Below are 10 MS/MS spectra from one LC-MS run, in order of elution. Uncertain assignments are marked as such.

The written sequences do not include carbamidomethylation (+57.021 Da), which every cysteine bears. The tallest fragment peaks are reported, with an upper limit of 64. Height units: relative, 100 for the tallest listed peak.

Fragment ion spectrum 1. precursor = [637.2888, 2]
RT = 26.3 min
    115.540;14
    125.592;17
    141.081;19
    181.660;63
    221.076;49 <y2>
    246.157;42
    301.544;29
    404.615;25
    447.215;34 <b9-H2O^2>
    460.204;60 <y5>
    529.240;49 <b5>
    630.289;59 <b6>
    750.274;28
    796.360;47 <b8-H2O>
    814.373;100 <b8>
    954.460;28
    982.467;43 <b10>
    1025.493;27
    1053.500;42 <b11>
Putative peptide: ARDADTPSPAASD [0.90]
Mods: none; Bonds covered: 5 of 12; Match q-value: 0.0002; Neutral mass: 1272.563 Da; Residues whose order the peaks leave open: A1-D5, P7-S8, P9-A10, S12-D13

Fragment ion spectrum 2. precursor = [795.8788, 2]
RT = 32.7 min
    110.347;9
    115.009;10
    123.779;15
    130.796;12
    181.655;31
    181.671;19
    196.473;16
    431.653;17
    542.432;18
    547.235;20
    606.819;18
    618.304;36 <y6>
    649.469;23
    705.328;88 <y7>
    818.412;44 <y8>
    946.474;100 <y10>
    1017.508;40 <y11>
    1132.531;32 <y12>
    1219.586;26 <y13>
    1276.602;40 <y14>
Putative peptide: VGASGSDAGAISGSGNQR [0.90]
Mods: none; Bonds covered: 8 of 17; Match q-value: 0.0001; Neutral mass: 1589.743 Da; Residues whose order the peaks leave open: V1-S4, G9-A10, G13-R18

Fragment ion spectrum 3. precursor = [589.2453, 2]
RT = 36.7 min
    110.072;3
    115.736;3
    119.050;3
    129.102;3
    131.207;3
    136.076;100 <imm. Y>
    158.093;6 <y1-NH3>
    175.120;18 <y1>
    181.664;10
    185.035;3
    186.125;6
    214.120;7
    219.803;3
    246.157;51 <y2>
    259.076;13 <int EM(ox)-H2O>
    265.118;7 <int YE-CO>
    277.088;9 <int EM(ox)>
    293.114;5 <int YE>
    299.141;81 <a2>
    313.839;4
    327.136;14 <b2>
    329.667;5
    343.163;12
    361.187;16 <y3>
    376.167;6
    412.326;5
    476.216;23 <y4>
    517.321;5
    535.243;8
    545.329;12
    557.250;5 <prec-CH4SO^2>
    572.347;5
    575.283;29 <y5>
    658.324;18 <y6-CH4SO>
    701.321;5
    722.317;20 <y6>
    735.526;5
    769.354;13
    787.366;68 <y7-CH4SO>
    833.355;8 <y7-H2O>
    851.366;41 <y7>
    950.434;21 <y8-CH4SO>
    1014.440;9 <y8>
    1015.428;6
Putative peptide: YYEM(ox)VDDAR [0.99]
Mods: oxidation on M4; Bonds covered: 8 of 8; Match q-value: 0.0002; Neutral mass: 1176.476 Da; Residues whose order the peaks leave open: none

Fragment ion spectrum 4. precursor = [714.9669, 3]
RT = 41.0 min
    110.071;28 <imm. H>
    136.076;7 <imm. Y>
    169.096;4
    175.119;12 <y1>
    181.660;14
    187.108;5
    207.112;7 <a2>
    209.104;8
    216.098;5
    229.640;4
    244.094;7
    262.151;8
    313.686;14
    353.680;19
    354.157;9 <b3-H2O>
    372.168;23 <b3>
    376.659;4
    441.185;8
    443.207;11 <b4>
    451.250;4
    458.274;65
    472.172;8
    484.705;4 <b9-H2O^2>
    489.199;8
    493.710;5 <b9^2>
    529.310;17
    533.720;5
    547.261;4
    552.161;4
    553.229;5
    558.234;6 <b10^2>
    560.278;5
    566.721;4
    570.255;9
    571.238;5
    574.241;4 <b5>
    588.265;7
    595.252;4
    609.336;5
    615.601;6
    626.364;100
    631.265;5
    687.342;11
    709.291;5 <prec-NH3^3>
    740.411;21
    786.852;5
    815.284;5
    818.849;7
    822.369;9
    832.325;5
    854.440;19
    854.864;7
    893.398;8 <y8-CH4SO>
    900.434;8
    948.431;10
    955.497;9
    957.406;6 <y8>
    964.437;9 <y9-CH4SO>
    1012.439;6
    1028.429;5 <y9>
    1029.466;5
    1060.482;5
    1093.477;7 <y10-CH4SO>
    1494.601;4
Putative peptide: AYHAMSSTHEANTM(ox)AM(ox)MAR [0.40] / AYHAMSSTHEANTM(ox)AMM(ox)AR [0.30] / AYHAMSSTHEANTMAM(ox)M(ox)AR [0.15]
Neutral mass: 2141.879 Da
Another precursor seems to contribute: VSGTNEVSDGNETNNPAPVSR, 3+, precursor 715.33. Ions: b2 187.108; y2 262.151; y4 458.274; y5 529.310; b6 588.265; y6 626.364; y7 740.411; y9 955.497

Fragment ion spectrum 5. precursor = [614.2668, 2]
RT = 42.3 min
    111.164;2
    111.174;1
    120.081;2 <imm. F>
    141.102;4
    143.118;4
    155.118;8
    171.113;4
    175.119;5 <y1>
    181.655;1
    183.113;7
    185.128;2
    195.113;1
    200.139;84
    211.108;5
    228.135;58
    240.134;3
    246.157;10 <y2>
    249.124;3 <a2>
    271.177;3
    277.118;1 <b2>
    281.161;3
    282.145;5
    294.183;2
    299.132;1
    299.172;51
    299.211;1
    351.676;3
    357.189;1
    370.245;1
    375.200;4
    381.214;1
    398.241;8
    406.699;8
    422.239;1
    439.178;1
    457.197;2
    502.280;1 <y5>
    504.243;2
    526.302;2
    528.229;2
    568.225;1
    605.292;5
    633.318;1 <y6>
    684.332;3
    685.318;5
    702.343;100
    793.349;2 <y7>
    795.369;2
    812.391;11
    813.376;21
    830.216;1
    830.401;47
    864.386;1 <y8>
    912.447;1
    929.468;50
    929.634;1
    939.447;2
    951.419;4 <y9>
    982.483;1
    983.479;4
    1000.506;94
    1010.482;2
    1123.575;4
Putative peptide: FESACMAANAR [0.90]
Mods: only the fixed ones; Bonds covered: 7 of 10; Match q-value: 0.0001; Neutral mass: 1226.519 Da; Residues whose order the peaks leave open: F1-E2, A7-N9
Another precursor seems to contribute: NIAVQPTEEAR, 2+, precursor 614.32. Ions: b2 228.135; b3 299.172; y3 375.200; b4 398.241; y4 504.243; b5 526.302; y5 605.292; y6 702.343; y7 830.401; y8 929.468; b9 982.483; y9 1000.506

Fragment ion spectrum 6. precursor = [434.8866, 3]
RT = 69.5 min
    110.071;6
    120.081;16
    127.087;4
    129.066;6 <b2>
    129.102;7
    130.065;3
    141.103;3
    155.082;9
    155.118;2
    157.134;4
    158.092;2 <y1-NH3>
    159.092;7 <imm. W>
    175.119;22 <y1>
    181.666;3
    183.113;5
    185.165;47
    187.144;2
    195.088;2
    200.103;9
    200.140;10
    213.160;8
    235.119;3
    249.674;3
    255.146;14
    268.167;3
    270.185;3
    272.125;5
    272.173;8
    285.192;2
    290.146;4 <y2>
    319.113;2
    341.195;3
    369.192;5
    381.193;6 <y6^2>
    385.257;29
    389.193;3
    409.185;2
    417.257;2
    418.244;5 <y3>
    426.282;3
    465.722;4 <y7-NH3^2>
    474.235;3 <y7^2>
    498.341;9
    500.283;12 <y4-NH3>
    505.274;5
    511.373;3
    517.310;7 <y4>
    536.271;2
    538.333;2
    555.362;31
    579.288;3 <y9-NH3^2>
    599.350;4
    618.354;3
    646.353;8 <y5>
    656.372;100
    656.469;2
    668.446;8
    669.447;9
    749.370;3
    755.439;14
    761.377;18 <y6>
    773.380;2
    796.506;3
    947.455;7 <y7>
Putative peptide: GANLWDEVKDR [0.99]
Mods: none; Bonds covered: 8 of 10; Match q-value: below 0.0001; Neutral mass: 1301.638 Da; Residues whose order the peaks leave open: G1-A2, N3-L4
Another precursor seems to contribute: LVGVDLPR, 2+, precursor 434.77. Ions: b2 213.160; y2 272.173; y3 385.257; y5 599.350; y6 656.372; y7 755.439

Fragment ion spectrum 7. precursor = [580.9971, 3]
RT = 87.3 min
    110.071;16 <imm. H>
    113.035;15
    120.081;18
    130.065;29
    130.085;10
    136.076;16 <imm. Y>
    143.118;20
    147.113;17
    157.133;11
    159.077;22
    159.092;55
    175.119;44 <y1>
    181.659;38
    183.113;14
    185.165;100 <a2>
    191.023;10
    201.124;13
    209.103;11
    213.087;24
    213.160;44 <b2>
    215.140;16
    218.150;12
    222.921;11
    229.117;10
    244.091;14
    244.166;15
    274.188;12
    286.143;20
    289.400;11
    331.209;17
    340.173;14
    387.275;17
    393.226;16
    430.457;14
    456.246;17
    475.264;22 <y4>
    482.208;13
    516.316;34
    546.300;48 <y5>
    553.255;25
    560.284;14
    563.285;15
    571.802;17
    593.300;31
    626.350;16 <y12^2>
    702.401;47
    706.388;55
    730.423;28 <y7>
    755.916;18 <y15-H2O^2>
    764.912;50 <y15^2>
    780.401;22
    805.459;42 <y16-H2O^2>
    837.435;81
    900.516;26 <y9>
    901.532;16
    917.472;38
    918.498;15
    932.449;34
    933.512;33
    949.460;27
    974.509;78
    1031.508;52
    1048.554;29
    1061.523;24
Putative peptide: LVYGGHTIGLALAQATR [0.90]
Mods: none; Bonds covered: 7 of 16; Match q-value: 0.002; Neutral mass: 1739.969 Da; Residues whose order the peaks leave open: L1-V2, Y3-G5, H6-I8, G9-L10, A11-L12, Q14-T16
Another precursor seems to contribute: LDGAVIFDGVR, 2+, precursor 581.32. Ions: b2 229.117; y2 274.188; b3 286.143; y3 331.209; b5 456.246; y5 593.300; y6 706.388; y9 933.512

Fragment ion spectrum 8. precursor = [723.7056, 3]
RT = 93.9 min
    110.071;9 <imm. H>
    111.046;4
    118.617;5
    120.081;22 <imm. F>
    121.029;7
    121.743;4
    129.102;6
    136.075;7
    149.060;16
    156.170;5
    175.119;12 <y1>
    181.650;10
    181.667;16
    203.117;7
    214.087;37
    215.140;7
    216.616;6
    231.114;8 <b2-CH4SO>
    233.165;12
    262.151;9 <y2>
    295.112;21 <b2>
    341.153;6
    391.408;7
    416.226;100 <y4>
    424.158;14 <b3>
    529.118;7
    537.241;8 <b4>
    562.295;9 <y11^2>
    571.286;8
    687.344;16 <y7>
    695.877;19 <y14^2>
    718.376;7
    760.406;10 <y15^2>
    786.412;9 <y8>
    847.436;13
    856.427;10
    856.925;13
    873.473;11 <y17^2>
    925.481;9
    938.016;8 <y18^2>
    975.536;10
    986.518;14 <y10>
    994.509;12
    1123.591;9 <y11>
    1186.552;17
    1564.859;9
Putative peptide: FM(ox)ELLEPAVHSIVVGDPGSR [0.99]
Mods: oxidation on M2; Bonds covered: 12 of 19; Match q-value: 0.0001; Neutral mass: 2168.095 Da; Residues whose order the peaks leave open: F1-M2, P7-V9, S11-I12, V14-D16, P17-G18

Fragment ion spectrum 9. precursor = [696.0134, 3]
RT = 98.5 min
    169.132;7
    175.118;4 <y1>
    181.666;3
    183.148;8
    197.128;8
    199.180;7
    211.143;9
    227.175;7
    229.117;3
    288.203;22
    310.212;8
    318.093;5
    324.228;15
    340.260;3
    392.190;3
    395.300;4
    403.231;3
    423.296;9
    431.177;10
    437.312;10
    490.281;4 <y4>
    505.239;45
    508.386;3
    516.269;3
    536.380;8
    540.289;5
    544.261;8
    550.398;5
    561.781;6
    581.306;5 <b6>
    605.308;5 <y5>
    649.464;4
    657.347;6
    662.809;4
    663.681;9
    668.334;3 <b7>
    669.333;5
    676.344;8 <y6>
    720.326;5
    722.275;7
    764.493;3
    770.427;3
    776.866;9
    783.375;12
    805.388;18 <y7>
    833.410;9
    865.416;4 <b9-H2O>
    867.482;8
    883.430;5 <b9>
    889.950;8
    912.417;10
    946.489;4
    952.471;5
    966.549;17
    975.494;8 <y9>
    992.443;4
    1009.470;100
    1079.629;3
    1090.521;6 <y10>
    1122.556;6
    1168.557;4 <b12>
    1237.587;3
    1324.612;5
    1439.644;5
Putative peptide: TAHSAISSQLDGIEADLMAR [0.99]
Mods: none; Bonds covered: 11 of 19; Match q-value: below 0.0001; Neutral mass: 2085.018 Da; Residues whose order the peaks leave open: T1-I6, S8-Q9, L17-A19
Another precursor seems to contribute: VPLLLLDSDIPENEHDLR, 3+, precursor 696.70. Ions: b2 197.128; y2 288.203; b3 310.212; y3 403.231; b4 423.296; b5 536.380; y4 540.289; b6 649.464; y5 669.333; b7 764.493; y6 783.375; y7 912.417; b9 966.549; y8 1009.470; b10 1079.629; y9 1122.556; y10 1237.587; y11 1324.612; y12 1439.644

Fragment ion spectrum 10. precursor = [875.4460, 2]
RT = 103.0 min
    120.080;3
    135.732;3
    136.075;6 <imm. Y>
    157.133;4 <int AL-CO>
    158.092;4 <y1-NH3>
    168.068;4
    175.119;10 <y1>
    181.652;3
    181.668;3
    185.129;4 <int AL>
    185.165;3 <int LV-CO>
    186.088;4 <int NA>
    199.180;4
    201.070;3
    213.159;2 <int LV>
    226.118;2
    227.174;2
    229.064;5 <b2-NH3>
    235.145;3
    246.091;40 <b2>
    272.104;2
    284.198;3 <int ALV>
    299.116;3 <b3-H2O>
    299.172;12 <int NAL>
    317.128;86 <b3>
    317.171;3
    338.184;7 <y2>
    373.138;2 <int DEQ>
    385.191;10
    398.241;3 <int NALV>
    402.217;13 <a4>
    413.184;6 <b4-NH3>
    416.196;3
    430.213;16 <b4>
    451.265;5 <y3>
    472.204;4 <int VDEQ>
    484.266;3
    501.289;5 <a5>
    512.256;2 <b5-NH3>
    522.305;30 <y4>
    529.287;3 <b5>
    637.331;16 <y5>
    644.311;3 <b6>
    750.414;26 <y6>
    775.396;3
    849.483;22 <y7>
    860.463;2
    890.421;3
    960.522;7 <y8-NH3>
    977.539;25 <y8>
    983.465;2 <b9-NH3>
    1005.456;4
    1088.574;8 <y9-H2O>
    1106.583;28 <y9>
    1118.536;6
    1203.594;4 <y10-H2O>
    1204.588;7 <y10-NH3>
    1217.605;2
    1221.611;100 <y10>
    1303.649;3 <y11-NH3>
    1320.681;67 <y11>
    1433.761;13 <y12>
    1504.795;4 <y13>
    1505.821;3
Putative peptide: MNALVDEQVIDALYR [0.99]
Mods: none; Bonds covered: 13 of 14; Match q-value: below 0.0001; Neutral mass: 1748.877 Da; Residues whose order the peaks leave open: M1-N2

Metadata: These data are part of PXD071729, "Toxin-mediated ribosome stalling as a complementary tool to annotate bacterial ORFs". This sample is of Mycobacterium tuberculosis H37Rv origin. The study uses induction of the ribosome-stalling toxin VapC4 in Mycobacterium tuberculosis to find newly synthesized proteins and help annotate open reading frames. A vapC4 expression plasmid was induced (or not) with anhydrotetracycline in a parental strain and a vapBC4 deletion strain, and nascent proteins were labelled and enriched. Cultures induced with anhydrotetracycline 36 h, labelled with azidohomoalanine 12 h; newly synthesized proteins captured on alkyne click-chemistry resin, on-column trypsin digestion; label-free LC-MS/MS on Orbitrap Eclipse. The enzyme used for digestion was trypsin. Spectra were acquired on Orbitrap Eclipse.